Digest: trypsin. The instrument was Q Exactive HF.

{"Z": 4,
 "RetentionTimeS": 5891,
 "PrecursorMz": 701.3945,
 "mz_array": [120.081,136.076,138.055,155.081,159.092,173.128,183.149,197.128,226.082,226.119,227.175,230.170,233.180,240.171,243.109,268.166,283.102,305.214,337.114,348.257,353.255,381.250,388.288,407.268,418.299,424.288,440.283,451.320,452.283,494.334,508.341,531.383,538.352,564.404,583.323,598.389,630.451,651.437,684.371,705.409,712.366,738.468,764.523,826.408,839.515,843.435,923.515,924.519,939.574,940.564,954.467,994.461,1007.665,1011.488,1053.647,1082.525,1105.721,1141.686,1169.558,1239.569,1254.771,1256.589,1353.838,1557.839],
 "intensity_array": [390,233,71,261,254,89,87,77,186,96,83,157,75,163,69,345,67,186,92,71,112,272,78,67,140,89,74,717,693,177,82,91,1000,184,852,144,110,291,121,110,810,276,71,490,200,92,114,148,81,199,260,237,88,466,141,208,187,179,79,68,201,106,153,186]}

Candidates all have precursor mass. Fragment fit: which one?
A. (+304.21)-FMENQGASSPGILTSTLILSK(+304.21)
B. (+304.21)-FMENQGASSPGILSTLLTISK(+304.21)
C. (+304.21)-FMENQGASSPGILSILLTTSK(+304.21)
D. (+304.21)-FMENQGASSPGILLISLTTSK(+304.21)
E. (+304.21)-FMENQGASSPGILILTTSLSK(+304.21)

Which one? E, (+304.21)-FMENQGASSPGILILTTSLSK(+304.21).

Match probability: 0.99
Ion assignments: imm(F) at 120.081; internal PG at 155.081; internal IL at 227.175; internal NQ at 243.109; internal PGI at 268.166; cleaved tag at 305.214; internal PGIL at 381.250; a1 at 424.288; y1 at 451.320; b1 at 452.283; internal PGILI at 494.334; y2 at 538.352; b2 at 583.323; y3 at 651.437; a3 at 684.371; b3 at 712.366; y4 at 738.468; b4 at 826.408; y5 at 839.515; y6 at 940.564; b5 at 954.467; b6-NH3 at 994.461; b6 at 1011.488; y7 at 1053.647; b7 at 1082.525; b8 at 1169.558; b9-NH3 at 1239.569; b9 at 1256.589